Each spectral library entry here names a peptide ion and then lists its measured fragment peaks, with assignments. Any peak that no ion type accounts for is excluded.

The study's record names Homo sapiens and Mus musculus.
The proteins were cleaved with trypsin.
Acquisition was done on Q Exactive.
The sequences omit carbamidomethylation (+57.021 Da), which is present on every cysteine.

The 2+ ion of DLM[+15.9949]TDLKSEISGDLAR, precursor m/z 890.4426
175.119 346 y1
201.124 146 a2
229.119 88 b2
359.241 306 y3
364.117 111 int. M[+15.9949]TD
618.321 247 y6
731.408 90 y7
776.384 101 y14++
776.879 106 y14++ iso1
858.442 999 p-CH4SO++
947.478 838 y9
1075.567 475 y10
1188.649 215 y11
P(correct): 0.99

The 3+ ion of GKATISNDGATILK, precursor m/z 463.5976
129.103 999 y1-H2O
130.087 297 y1-NH3
147.113 504 y1
186.124 145 b2
187.144 490 y3++
230.114 38 int. GAT
239.151 47 b3-H2O
240.135 93 b3-NH3
257.162 38 b3
260.198 291 y2
340.198 92 b4-H2O
358.211 144 b4
373.282 109 y3
453.283 44 b5-H2O
471.296 81 b5
474.330 183 y4
545.369 82 y5
602.398 148 y6
717.406 100 y7
P(correct): 0.99